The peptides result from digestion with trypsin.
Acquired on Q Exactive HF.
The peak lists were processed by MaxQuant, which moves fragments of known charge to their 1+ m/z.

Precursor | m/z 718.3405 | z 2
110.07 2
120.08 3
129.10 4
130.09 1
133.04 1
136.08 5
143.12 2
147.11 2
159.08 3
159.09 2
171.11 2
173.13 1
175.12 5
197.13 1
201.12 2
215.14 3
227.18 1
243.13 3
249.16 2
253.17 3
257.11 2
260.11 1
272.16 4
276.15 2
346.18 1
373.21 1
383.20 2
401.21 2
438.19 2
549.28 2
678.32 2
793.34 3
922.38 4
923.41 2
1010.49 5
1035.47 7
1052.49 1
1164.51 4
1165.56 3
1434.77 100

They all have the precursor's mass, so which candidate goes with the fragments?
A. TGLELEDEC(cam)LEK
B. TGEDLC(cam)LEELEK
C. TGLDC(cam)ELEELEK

Result: A, TGLELEDEC(cam)LEK. Totals of matched b and y ions: 11 for A, 3 for B and 5 for C.

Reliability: 90%
Identified fragments: 129.10 (y1-H2O), 130.09 (y1-NH3), 133.04 (imm C(cam)), 147.11 (y1), 159.08 (b2), 272.16 (b3), 276.15 (y2), 383.20 (b4-H2O), 401.21 (b4), 549.28 (y4), 678.32 (y5), 793.34 (y6), 922.38 (y7), 1035.47 (y8), 1164.51 (y9)